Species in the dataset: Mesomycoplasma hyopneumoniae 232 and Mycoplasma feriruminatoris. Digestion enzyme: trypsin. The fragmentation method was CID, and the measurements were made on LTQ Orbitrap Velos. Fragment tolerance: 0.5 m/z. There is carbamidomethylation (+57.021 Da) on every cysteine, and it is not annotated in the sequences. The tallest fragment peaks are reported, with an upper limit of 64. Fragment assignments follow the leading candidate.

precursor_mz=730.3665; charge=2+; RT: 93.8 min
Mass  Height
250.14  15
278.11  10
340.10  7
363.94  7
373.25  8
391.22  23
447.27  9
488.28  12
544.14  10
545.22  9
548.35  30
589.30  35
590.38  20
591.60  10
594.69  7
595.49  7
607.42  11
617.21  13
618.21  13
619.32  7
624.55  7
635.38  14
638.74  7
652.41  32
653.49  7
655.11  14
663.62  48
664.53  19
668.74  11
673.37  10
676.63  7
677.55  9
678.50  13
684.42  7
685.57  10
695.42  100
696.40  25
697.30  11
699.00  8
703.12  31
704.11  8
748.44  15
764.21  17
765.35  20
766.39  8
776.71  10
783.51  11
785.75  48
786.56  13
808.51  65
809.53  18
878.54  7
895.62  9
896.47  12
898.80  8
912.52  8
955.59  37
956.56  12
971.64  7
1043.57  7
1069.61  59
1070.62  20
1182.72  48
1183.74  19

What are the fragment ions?
* 695.42 = y6
* 808.51 = y7
* 1069.61 = y9
* 1182.72 = y10
* 955.59 = y8
* 652.41 = b5
* 548.35 = y5
* 696.40 = y6 isotope
* 391.22 = b3
* 1070.62 = y9 isotope
* 765.35 = b6
* 1183.74 = y10 isotope
* 809.53 = y7 isotope
* 748.44 = b6-NH3
* 250.14 = a2
* 635.38 = b5-NH3
* 956.56 = y8 isotope
* 488.28 = b4-NH3
* 673.37 = y11^2+
* 278.11 = b2
* 447.27 = y4
* 766.39 = b6 isotope
* 373.25 = b3-H2O
* 912.52 = b7
* 653.49 = b5 isotope

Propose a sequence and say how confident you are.
NYLNFIFTNEGK (confidence 99%)

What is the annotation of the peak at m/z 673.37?
What appears at m/z 673.37 is y11^2+, namely the last 11 residues (YLNFIFTNEGK), charge 2+.

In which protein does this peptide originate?
Uncharacterized protein (mhp108, Q601U3, Mesomycoplasma hyopneumoniae), residues 261 to 272.